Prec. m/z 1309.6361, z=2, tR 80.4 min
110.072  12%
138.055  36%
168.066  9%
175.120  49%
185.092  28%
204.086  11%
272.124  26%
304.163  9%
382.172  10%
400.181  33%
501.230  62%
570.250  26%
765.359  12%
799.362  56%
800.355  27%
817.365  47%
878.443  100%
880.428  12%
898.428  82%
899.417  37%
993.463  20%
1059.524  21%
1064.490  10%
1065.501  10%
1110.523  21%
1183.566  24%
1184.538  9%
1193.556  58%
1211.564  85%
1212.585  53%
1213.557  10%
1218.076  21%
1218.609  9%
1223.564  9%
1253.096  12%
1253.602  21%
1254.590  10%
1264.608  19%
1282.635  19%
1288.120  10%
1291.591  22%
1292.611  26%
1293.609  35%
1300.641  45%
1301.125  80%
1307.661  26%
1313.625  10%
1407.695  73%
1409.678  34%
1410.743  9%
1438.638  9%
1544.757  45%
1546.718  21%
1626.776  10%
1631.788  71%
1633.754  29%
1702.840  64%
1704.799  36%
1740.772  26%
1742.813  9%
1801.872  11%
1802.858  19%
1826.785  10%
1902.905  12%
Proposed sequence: [+42.0106]-AASQTSQTVASHVPFADLC[+57.0215]STLER (0.99)
Modifications: acetylation on the N-terminus and carbamidomethylation on C19 | Chemical formula: C110H176N32O40S | Calculated mass: 2617.2442 Da | Backbone bonds with an ion: 18 of 23 | Source protein: DNA ligase 4 (LIG4, P49917) | Taxon: Homo sapiens | Order not shown by the fragments: S6-Q7, V13-P14, C19-L22
Fragment ions: {"y7": 878.443, "b12": 1211.564, "b9-H2O": 898.428, "parent-NH3²⁺": 1301.125, "b14": 1407.695, "y14": 1631.788, "y15": 1702.840, "b5": 501.230, "b12-H2O": 1193.556, "b8-H2O": 799.362, "y1": 175.120, "b8": 817.365, "y13": 1544.757, "parent-H2O²⁺": 1300.641, "b9-NH3": 899.417, "b13-NH3": 1293.609, "b4": 400.181, "b2": 185.092, "b8-NH3": 800.355, "b3": 272.124, "b13-H2O": 1292.611, "b6-H2O": 570.250, "a12": 1183.566, "y11-NH3": 1291.591, "y23²⁺ iso1": 1253.602, "y19²⁺": 1059.524, "y8": 993.463, "y6": 765.359, "y23²⁺": 1253.096, "imm. H": 110.072, "y17": 1902.905, "y16": 1801.872, "y9 iso1": 1065.501, "y9": 1064.490, "b23-H2O²⁺": 1213.557, "b4-H2O": 382.172, "y2": 304.163}

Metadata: The sample is from Homo sapiens. Recorded for this sample: extract: whole proteome; method: triplex SILAC (light/medium/heavy), basic reversed-phase fractionation, Q Exactive; silac mix: light DMSO, medium lenalidomide 1 uM, heavy lenalidomide 10 uM; fraction: 11. Proteins were digested with trypsin. How were the ions fragmented? By HCD.